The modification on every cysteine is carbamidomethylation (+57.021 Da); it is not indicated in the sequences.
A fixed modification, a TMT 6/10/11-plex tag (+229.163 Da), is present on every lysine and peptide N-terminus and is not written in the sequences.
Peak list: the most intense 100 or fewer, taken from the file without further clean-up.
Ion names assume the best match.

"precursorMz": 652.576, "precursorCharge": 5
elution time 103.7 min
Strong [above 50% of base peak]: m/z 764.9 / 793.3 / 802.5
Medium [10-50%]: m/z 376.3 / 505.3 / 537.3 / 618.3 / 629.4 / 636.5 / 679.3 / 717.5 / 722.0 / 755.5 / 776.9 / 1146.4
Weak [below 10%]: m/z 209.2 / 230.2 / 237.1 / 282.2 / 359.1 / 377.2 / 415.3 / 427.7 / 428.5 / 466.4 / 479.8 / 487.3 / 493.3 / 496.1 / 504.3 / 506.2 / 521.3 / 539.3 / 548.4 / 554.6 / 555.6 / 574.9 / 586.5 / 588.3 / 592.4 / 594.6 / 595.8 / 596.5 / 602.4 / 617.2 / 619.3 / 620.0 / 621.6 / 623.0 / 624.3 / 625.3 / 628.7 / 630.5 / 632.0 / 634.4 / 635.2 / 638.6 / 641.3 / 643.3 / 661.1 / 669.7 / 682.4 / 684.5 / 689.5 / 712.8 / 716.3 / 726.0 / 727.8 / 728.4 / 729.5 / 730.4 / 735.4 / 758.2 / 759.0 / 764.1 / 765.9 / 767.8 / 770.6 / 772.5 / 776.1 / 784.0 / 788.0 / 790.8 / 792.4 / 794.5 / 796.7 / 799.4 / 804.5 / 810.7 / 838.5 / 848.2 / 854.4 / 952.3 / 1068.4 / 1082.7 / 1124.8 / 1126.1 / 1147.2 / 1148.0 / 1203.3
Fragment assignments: 376.3 is y1+ | 505.3 is y2+ | 618.3 is y3+ | 717.5 is y4+ | 854.4 is y5+ | 427.7 is y5++ | 799.4 is y11++ | 729.5 is y16+++ | 716.3 is b2+ | 479.8 is b4++ | 537.3 is b5++ | 623.0 is b7++ | 679.3 is b13+++ | 1082.7 is b14++ | 722.0 is b14+++ | 1146.4 is b15++ | 764.9 is b15+++ | 1203.3 is b16++ | 802.5 is b16+++ | 487.3 is y2-H2O+ | 377.2 is y1+ M+1 | 506.2 is y2+ M+1 | 619.3 is y3+ M+1
Ranking:
1. EKIEDNGNFRLFLEQIHVLEK	0.99
Modified residues: only the fixed ones | Formula: C140[13C]12H243N34[15N]3O41 | Backbone bonds with an ion: 13 of 20 | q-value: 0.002 | Measured neutral mass: 3257.844 Da | Residues the ladder does not order: E1-K2, I3-E4, N6-G7, N8-R10, L11-L13

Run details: Material from Mus musculus was analysed. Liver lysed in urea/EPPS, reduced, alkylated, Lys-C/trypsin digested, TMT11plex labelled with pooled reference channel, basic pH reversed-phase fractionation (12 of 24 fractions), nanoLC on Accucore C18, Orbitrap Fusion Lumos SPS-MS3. Sample conditions: material: liver; strain: Collaborative Cross inbred strains (mixed); mixed: 10 Collaborative Cross mice of both sexes plus pooled reference channel. Proteolytic enzyme: trypsin. Spectra were recorded on Orbitrap Fusion Lumos using CID fragmentation. The fragment scans are low resolution (about ±0.5 m/z).